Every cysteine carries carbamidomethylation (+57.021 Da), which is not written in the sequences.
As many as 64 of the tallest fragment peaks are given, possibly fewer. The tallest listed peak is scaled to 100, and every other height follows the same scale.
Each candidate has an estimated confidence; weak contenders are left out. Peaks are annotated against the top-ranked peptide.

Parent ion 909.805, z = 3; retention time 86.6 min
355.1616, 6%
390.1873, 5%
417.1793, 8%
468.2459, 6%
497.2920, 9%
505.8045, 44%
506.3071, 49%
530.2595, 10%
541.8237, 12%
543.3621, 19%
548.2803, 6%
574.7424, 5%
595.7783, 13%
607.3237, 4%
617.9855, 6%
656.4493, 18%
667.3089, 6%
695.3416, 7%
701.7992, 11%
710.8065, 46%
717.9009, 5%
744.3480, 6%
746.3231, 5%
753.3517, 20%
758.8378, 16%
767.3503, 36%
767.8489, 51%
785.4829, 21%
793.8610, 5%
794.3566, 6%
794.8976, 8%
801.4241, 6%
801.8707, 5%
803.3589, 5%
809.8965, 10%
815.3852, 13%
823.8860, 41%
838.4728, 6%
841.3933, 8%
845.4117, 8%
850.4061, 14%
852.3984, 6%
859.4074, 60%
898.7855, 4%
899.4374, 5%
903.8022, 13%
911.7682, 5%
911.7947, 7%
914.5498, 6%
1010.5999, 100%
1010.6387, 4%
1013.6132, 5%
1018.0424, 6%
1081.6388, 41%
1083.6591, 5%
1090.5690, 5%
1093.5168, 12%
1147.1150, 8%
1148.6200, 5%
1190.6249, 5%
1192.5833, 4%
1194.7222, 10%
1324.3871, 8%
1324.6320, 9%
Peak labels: y5 = 543.3621 | y6 = 656.4493 | y7 = 785.4829 | y9 = 1010.5999 | y9^2 = 505.8045 | y10 = 1081.6388 | y11 = 1194.7222 | y19^2 = 1090.5690 | y20^2 = 1147.1150 | y21^2 = 1190.6249 | b6 = 695.3416 | b10^2 = 595.7783 | b12^2 = 710.8065 | b13^2 = 767.3503 | b14^2 = 823.8860 | b15^2 = 859.4074 | y9-17^2 = 497.2920 | b4-18 = 417.1793 | b5-18 = 530.2595 | b12-18^2 = 701.7992 | b13-17^2 = 758.8378 | b15-18^2 = 850.4061 | prec-18^3 = 903.8022 | PQE internal = 355.1616 | PQEL internal = 468.2459 | y9^2 iso1 = 506.3071 | b13^2 iso1 = 767.8489
Best match: EAFSLFDKDHDDIIAPQELGVVLR [0.99]
Molecular formula: C123H191N31O39
Calculated mass: 2726.3915 Da
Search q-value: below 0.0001
Stretches of unproven order: E1-F3, D7-H10, P16-Q17, G20-R24

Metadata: The sample was taken from Adineta vaga. The sample: material: whole animal soluble protein extract. The enzyme used for digestion was trypsin. Spectra from timsTOF Pro.